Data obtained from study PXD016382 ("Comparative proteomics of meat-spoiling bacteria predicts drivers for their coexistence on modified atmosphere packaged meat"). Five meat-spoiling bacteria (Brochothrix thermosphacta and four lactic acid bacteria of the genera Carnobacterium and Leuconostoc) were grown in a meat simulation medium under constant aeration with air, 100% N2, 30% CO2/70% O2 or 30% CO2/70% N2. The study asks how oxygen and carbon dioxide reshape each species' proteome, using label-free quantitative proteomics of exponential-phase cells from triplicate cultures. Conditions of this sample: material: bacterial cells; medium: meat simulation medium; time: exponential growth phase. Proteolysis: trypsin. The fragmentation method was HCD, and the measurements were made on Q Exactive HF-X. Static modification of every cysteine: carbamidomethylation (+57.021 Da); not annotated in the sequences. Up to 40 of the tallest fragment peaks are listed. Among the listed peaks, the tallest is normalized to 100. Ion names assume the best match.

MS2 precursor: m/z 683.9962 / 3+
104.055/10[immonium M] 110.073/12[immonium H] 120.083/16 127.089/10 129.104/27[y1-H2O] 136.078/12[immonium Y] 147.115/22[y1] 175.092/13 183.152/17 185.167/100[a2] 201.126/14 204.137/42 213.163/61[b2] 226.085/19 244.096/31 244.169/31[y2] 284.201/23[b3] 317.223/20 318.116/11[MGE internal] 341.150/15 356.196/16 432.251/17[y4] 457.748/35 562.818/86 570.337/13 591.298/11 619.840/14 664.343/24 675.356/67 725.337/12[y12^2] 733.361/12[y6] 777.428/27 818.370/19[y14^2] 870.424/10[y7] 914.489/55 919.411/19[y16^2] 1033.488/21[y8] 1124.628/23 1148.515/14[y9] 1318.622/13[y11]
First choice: IVAMGEMGLDYHWDTSPK [99%]
Theoretical neutral mass: 2048.9336 Da
Matched intensity: 44%
Backbone bonds with an ion: 12 of 17
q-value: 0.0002
Precursor neutral mass: 2048.967 Da
Order not shown by the fragments: I1-V2, G5-E6, G8-L9, W13-D14, T15-S16